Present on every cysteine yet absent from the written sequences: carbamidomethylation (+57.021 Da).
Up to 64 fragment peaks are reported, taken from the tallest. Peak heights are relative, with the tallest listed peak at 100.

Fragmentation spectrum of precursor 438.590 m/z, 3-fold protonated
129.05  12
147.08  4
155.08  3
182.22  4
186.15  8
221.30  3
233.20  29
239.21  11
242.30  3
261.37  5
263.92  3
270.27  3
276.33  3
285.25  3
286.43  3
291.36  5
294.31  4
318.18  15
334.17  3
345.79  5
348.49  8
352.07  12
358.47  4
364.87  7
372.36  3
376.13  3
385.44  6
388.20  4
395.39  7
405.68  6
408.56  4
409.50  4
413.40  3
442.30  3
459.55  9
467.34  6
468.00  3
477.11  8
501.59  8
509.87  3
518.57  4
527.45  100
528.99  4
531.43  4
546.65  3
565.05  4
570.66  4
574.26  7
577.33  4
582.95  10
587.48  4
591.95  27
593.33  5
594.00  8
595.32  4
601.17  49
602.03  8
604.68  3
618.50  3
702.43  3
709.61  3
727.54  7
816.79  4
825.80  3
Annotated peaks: 147.08 is y1 +K; 388.20 is y3 +IK; 459.55 is y4 +A; 587.48 is y5 +Q; 702.43 is y6 +D; 318.18 is y8 3+ +HI; 527.45 is y9 2+ +T; 601.17 is y10 2+ +F; 129.05 is y1-H2O; 591.95 is y10-H2O 2+; 233.20 is a2; 334.17 is a3; 352.07 is y6 2+ or y9 3+
Best hit: LFTHIDQAIKK - 0.99
Modified residues: none; Molecular formula: C61H100N16O16; Calculated monoisotopic mass: 1312.7503 Da; Share of listed intensity explained: 53%; Bond coverage: 8 of 10; Neutral mass: 1312.748 Da

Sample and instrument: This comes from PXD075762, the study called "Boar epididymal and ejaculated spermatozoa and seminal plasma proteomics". Sample species: Sus scrofa domesticus. Experimental condition: strain: Pietrain; material: epididymal spermatozoa; health: mature fertile; fraction: gel band 15; extract: SDS extraction, SDS-PAGE in-gel tryptic digest. Enzyme: trypsin. Fragmentation was carried out by CID, with LTQ Orbitrap Velos as the instrument. Fragment masses are of low resolution, good to about 0.5 m/z.